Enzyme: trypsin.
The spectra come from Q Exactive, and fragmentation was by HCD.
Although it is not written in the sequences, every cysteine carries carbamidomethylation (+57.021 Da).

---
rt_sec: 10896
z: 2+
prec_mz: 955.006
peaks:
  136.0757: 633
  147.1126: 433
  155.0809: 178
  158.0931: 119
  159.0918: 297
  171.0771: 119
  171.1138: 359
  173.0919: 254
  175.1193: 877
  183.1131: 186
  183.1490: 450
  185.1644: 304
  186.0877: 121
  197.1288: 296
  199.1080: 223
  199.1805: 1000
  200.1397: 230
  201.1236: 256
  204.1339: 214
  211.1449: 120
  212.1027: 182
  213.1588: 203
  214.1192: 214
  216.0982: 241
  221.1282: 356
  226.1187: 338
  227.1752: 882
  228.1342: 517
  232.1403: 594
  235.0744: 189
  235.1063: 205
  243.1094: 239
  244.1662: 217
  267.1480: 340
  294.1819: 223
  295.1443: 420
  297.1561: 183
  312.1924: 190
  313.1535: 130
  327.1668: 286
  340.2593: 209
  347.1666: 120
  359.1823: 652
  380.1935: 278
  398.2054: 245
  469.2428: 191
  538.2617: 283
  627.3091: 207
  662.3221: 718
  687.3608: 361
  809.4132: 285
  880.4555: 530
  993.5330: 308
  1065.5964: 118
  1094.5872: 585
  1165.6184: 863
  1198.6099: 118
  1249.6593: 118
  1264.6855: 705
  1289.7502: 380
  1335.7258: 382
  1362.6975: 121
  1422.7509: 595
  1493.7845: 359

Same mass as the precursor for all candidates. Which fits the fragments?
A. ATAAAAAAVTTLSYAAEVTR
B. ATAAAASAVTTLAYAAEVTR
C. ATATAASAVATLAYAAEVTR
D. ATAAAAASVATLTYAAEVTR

It's C: ATATAASAVATLAYAAEVTR. Ion matches (b and y): 3 for A, 6 for B, 11 for C and 3 for D.

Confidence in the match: 0.99
Peaks accounted for: y1 = 175.1193, y11 = 1165.6184, y12 = 1264.6855, imm(Y) = 136.0757, y14 = 1422.7509, y10 = 1094.5872, y8 = 880.4555, y13 = 1335.7258, y15 = 1493.7845, b3-H2O = 226.1187, y9 = 993.5330, b4-H2O = 327.1668, y7 = 809.4132, b2 = 173.0919, b5-H2O = 398.2054, b8-H2O = 627.3091, b6-H2O = 469.2428, b2-H2O = 155.0809, y1-NH3 = 158.0931